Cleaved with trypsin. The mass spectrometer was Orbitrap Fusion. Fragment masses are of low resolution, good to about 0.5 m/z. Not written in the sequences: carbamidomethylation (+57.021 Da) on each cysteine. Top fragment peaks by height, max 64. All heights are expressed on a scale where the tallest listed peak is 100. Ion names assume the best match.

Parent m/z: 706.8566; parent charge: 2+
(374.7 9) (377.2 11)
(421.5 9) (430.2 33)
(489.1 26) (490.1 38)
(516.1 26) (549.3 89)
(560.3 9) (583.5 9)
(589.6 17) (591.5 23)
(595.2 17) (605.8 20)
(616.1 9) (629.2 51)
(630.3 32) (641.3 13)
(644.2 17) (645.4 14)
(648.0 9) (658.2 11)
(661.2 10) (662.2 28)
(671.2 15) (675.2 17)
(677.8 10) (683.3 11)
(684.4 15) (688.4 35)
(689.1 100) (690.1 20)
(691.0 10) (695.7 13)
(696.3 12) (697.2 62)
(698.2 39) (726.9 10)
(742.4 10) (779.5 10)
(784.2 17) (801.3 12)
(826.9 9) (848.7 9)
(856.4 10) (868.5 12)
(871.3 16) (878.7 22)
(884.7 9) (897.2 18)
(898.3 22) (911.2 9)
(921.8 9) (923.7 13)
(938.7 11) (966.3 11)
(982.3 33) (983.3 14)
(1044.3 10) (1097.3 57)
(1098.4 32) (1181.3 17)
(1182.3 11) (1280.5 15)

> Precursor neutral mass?
In daltons, 1411.699, from (m/z − 1.00728) × 2.

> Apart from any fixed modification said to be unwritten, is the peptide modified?
Modifications to report: none.

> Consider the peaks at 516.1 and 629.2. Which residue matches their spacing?
Delta = 113.1; match: leucine or isoleucine (L/I) (residue mass 113.1).

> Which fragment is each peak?
516.1 y4; 629.2 y5; 742.4 y6; 871.3 y7; 1097.3 y9; 549.3 y9^2; 605.8 y10^2; 671.2 b6; 784.2 b7; 897.2 b8; 1044.3 b9; 1280.5 b11; 1098.4 y9 M+1

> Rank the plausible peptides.
#1 SDLPEELIFHVN, probability 0.99

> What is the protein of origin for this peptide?
Glutamate decarboxylase (KP509_02G072700, A0A8T2VIL3), residues 298 to 309 (not unique: other genes encoding it, 1).

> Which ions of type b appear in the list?
b6, b7, b8, b9 and b11.